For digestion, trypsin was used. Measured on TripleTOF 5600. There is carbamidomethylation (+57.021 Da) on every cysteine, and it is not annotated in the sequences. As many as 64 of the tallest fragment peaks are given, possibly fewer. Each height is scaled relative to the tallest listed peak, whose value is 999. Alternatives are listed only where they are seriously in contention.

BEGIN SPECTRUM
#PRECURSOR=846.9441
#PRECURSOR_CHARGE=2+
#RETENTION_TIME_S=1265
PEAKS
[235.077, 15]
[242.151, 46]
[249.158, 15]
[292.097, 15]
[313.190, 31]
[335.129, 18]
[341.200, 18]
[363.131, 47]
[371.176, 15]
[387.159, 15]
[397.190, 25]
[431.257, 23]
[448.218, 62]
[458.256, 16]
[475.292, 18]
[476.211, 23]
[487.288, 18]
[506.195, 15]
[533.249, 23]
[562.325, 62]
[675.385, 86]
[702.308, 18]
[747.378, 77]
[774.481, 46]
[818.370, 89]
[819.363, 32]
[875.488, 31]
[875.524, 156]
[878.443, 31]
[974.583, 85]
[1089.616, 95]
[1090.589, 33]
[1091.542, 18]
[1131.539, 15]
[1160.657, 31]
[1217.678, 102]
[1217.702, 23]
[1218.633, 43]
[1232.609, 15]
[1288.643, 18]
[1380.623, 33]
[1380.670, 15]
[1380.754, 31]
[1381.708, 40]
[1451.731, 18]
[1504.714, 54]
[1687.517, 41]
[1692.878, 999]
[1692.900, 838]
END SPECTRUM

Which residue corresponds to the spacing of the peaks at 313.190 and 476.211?
The gap equals 163.021 and corresponds to methionine (M) with dioxidation, which has a residue mass of 163.030.

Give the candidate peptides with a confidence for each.
1. LGAAM(diox)GADVTVLSQSLK (90%)

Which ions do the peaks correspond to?
1692.90 → precursor
875.52 → y(8)
1217.68 → y(12)
1089.62 → y(10)
818.37 → b(9)
974.58 → y(9)
562.33 → y(5)
242.15 → b(3)
774.48 → y(7)
1160.66 → y(11)
313.19 → b(4)
476.21 → b(5)
533.25 → b(6)
475.29 → y(4)
1451.73 → y(14)
458.26 → y(4)-NH3
292.10 → internal AM(diox)G

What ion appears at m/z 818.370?
For m/z 818.370, the assignment is b(9): the first 9 residues (LGAAMGADV), charge 1+.